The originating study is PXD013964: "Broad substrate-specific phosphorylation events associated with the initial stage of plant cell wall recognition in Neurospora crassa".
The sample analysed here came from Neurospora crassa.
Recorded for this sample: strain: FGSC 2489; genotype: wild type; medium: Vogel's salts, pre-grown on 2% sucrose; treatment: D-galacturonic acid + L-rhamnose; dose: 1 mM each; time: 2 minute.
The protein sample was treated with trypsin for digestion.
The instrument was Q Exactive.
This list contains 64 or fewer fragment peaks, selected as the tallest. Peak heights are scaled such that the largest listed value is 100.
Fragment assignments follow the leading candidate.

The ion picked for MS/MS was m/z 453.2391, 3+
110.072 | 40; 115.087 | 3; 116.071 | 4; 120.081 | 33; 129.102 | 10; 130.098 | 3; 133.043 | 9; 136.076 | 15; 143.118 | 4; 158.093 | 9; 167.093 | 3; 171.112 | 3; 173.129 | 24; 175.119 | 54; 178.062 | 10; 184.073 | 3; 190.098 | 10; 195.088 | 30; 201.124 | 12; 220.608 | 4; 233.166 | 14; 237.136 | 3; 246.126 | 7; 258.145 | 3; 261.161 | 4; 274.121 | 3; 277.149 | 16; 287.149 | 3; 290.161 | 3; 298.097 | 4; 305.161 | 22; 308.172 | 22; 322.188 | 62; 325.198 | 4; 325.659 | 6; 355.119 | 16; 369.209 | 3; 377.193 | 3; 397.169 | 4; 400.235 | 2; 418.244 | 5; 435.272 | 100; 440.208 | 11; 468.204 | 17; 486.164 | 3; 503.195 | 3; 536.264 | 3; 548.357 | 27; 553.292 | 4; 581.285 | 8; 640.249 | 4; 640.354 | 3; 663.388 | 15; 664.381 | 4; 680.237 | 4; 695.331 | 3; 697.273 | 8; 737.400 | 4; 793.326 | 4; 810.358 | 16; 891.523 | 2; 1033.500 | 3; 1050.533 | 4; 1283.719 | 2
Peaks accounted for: {"110.07": "H immonium", "120.08": "F immonium", "133.04": "C(cam) immonium", "143.12": "a2", "158.09": "y1-NH3", "167.09": "int GH-CO", "171.11": "b2", "175.12": "y1", "195.09": "int GH", "233.17": "int LF-CO", "246.13": "int C[Carbamidomethyl]L-CO", "261.16": "int LF", "274.12": "int C[Carbamidomethyl]L", "290.16": "b3-H2O", "298.10": "int HC[Carbamidomethyl]", "305.16": "y2-NH3", "308.17": "b3", "322.19": "y2", "355.12": "int GHC[Carbamidomethyl]", "397.17": "b7-NH3++", "418.24": "y3-NH3", "435.27": "y3", "440.21": "a4", "468.20": "b4", "503.20": "int C[Carbamidomethyl]LND", "548.36": "y4", "553.29": "a5", "581.29": "b5", "663.39": "y5", "695.33": "b6", "793.33": "b7-NH3", "810.36": "b7", "1050.53": "y8"}
Possible identities:
1. IGHC[Carbamidomethyl]LNDLLFR	almost certain, 99%
Matched intensity: 76%; Protein: Formyltetrahydrofolate deformylase (NCU09911, Q7S145); Residues: 100-110; Taxon: Neurospora crassa; Order not shown by the fragments: I1-G2